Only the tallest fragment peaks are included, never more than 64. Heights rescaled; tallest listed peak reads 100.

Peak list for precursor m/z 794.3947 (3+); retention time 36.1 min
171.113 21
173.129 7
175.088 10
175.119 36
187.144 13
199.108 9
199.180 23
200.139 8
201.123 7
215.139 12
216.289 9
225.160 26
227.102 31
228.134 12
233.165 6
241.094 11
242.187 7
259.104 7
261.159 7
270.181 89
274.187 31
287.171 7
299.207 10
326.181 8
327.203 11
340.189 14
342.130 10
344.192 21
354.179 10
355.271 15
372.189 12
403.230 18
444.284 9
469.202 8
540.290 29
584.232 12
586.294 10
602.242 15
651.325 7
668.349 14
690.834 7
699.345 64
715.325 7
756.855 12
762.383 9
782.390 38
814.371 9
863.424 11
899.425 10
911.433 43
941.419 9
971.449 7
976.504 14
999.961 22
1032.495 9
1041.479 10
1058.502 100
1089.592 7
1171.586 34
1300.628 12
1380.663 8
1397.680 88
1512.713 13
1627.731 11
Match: VGIIGGSGLDDPEIFENQHEVR
Est. probability: 0.99
Molecular formula: C103H161N29O36
Calculated mass: 2380.1659 Da
Intensity explained: 72%
Bonds covered: 17 of 21
Protein match: Purine nucleoside phosphorylase (A0A068Y2N0)
Protein positions: 7-28
Order taken from the database: V1-I3, G6-S7, G8-L9
Explained peaks: 171.113 is internal-GI, 175.119 is y1, 199.108 is internal-PE-CO, 227.102 is internal-PE, 228.134 is internal-IGG, 233.165 is internal-IF-CO, 242.187 is a3, 259.104 is internal-GGSG, 261.159 is internal-IF, 270.181 is b3, 274.187 is y2, 340.189 is internal-PEI, 342.130 is internal-DPE, 403.230 is y3, 540.290 is y4, 586.294 is y9++, 651.325 is y5-NH3, 668.349 is y5, 690.834 is y11-NH3++, 699.345 is y11++, 756.855 is y12++, 782.390 is y6, 814.371 is y13++, 899.425 is y15++, 911.433 is y7, 971.449 is y17++, 999.961 is y18++, 1041.479 is y8-NH3, 1058.502 is y8, 1171.586 is y9, 1300.628 is y10, 1380.663 is y11-NH3, 1397.680 is y11, 1512.713 is y12, 1627.731 is y13

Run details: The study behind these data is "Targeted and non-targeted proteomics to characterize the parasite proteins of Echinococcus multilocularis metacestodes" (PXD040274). Taxon: Echinococcus multilocularis. Vesicle tissue lysed in 8 M urea, reduced, alkylated, short SDS-PAGE, lane cut into five slices, in-gel trypsin digestion; nanoLC C18 40-min gradient on Q Exactive, data-dependent top-10 label-free acquisition. Experimental condition: material: metacestode vesicle tissue; method: nanoLC C18, Q Exactive, data-dependent label-free. The sample was digested using trypsin. Tandem mass spectra were obtained by HCD.